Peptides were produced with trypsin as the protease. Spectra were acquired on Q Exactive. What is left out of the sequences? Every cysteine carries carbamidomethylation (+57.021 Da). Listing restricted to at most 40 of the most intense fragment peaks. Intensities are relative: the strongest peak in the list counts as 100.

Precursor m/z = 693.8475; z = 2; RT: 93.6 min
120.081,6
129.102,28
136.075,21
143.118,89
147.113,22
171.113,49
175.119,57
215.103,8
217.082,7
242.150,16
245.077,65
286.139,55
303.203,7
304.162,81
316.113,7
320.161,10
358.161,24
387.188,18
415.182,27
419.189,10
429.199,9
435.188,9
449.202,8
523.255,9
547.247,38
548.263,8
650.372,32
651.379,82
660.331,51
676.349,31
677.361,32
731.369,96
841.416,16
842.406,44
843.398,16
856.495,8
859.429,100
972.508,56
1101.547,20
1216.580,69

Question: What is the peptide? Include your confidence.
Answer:
1. AVDELQALQDER	confident

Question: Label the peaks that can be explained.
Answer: 175.119 y1 +R, 304.162 y2 +E, 419.189 y3 +D, 547.247 y4 +Q, 660.331 y5 +L, 731.369 y6 +A, 859.429 y7 +Q, 972.508 y8 +L, 1101.547 y9 +E, 1216.580 y10 +D, 171.113 b2 +AV, 286.139 b3 +D, 415.182 b4 +E, 841.416 y7-H2O, 842.406 y7-NH3, 143.118 a2, 387.188 a4, 215.103 int. VD, 217.082 int. DE-CO, 242.150 int. LQ, 245.077 int. DE, 358.161 int. DEL

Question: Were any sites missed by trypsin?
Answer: Zero.

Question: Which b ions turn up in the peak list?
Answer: b2, b3 and b4.

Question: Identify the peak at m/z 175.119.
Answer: m/z 175.119 is y1: the last residue (R), charge 1+.